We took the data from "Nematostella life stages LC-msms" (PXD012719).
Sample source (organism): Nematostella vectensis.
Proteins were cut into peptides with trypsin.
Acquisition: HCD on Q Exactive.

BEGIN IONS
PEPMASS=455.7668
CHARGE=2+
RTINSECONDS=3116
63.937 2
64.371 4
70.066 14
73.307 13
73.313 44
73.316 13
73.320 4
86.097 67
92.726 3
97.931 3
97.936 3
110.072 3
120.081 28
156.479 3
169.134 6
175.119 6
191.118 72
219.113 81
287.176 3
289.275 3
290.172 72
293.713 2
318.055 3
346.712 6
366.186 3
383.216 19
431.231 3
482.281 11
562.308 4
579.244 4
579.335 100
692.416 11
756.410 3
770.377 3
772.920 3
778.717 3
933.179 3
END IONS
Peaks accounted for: y1 175.119, y3 383.216, y4 482.281, y5 579.335, y5²⁺ 290.172, y6 692.416, y6²⁺ 346.712, b2 219.113, y3-NH3 366.186, y5-NH3 562.308, a2 191.118, imm(P) 70.066, imm(L/I) 86.097, imm(H) 110.072, imm(F) 120.081
Assignment: AFLPVHAR (confidence 99%)
PTMs: none; Calculated mass: 909.5185 Da; Intensity explained: 79%; Precursor neutral mass: 909.519 Da; Stretches of unproven order: A1-F2, H6-A7